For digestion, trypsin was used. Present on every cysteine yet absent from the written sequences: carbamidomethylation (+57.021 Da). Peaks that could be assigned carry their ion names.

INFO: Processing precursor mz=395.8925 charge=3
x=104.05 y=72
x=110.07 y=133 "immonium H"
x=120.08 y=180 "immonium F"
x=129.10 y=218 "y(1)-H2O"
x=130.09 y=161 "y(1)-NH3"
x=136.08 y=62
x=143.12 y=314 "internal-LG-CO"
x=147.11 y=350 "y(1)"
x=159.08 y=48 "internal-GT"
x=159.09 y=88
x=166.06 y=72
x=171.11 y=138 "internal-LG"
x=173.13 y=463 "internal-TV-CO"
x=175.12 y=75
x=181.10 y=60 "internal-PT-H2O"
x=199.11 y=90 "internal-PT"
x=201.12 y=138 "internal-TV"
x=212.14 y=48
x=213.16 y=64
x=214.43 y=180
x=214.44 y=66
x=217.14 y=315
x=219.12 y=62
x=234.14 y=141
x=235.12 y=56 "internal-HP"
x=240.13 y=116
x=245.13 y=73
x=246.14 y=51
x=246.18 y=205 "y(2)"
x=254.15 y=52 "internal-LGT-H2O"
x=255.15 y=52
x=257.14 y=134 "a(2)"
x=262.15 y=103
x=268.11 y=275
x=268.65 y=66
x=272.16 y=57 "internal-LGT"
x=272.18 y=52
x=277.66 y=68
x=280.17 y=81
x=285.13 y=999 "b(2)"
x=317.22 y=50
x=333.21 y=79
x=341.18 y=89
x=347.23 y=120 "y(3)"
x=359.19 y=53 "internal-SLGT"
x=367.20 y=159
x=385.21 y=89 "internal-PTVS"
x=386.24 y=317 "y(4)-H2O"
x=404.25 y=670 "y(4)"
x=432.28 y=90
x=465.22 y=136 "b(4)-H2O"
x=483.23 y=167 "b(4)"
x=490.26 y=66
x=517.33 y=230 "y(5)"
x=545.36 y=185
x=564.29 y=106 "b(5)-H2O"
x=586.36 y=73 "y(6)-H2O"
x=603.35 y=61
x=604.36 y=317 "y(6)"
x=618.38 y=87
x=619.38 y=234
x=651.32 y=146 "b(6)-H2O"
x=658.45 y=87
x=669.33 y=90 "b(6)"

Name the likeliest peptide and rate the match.
FHPTVSLGTVK (very high)